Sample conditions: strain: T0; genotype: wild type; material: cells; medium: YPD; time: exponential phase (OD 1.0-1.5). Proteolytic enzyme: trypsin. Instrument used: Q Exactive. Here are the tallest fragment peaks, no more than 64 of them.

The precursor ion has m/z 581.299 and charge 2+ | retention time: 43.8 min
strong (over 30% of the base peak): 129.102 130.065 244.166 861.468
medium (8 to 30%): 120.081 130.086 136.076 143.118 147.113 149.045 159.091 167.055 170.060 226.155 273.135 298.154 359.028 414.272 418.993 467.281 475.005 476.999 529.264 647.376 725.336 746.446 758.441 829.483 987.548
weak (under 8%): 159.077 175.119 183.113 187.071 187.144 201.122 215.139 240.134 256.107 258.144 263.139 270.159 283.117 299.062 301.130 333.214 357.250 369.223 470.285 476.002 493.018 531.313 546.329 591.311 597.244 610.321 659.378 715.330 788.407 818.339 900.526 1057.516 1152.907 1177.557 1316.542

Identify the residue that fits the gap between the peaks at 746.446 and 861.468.
Difference 115.022, in line with aspartate (D) (residue mass 115.027).

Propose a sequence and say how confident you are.
NWDVTNVVSK
Probability: 99%

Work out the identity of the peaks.
mz,ion
129.10,y1-H2O
130.09,y1-NH3
147.11,y1
159.09,imm(W)
273.14,a2
283.12,b2-H2O
301.13,b2
333.21,y3
414.27,y4-H2O
546.33,y5
647.38,y6
746.45,y7
861.47,y8

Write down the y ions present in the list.
y1, y3, y5, y6, y7 and y8.

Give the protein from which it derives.
Peptidase M24 domain-containing protein (CAALFM_C702100WA, A0A1D8PR11), residues 170 to 179.

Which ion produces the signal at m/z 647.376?
At m/z 647.376 the ion is y6, which denotes the last 6 residues (TNVVSK), charge 1+.

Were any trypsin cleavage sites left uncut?
Missed sites: 0.